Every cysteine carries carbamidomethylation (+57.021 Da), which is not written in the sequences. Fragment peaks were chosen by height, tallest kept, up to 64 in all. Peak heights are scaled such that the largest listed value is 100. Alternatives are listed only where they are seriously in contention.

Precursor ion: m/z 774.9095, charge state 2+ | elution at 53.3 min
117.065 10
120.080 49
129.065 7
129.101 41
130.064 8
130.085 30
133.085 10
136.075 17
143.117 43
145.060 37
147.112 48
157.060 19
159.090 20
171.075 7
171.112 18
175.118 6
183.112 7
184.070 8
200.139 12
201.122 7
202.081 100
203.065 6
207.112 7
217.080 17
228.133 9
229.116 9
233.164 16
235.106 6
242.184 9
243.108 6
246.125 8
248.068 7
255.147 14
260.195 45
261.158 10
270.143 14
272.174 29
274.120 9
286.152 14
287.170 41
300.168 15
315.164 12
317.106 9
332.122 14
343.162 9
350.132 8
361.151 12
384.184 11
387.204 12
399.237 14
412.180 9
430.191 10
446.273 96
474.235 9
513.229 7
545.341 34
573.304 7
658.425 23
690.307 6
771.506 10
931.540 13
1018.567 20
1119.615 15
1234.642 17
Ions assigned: y1 +K 147.11 | y2 +L 260.20 | y3 +W 446.27 | y4 +V 545.34 | y5 +L 658.43 | y6 +I 771.51 | y7 +C 931.54 | y8 +S 1018.57 | y9 +T 1119.62 | y10 +D 1234.64 | b2 +SG 145.06 | b3 +G 202.08 | b4 +L 315.16 | b5 +D 430.19 | y1-H2O 129.10 | y1-NH3 130.09 | y2-H2O 242.18 | b3-H2O 184.07 | b5-H2O 412.18 | b6-H2O 513.23 | a2 117.07 | a4 287.17 | internal GL-CO 143.12 | internal GL 171.11 | internal LD-CO 201.12 | internal DT 217.08 | internal GGL 228.13 | internal LD 229.12 | internal CI-CO 246.13 | internal SC 248.07 | internal WL-CO 272.17 | internal CI 274.12 | internal VW 286.15 | internal WL 300.17 | internal SCI 361.15 | internal CIL 387.20 | internal LVW 399.24 | internal SCIL 474.24 | immonium W 159.09
ID: SGGLDTSCILVWLK (confidence 99%)
Formula: C69H113N17O21S; Precursor mass error: +1.7 ppm; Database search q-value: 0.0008; Measured neutral mass: 1547.804 Da; Termini: one end was not made by the enzyme

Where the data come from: The sample: genotype: wild type. Enzymatic digestion was performed using trypsin. Fragmentation technique: HCD.